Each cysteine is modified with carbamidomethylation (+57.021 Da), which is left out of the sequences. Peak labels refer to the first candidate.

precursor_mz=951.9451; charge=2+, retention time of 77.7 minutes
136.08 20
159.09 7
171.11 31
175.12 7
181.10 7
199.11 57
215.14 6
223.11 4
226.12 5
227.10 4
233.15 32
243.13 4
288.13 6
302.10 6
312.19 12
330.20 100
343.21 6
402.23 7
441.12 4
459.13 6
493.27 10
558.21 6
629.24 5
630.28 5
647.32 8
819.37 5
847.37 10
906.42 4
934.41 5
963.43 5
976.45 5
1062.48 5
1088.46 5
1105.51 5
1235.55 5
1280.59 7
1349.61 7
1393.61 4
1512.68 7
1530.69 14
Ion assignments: 233.15 = y2 +TL, 330.20 = y3 +P, 493.27 = y4 +Y, 847.37 = b8, 934.41 = b9 +S, 1105.51 = b10 +K[Carbamyl], 215.14 = y2-H2O, 312.19 = y3-H2O, 226.12 = b2-H2O, 227.10 = b2-NH3, 1088.46 = b10-NH3, 1235.55 = b11-NH3, 1393.61 = b13-NH3, 819.37 = a8, 171.11 = int(GL), 181.10 = int(PT-H2O), 199.11 = int(PT), 136.08 = imm Y
Match: DKGDTCGLSK[Carbamyl]FASYPTL
Posterior probability: 40%
Next best: nothing close
Precursor neutral mass: 1901.876 Da

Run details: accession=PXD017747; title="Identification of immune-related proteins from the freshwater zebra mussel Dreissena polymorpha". The sample derives from Dreissena polymorpha. Cleavage enzyme: trypsin. Analysis was carried out on Q Exactive HF.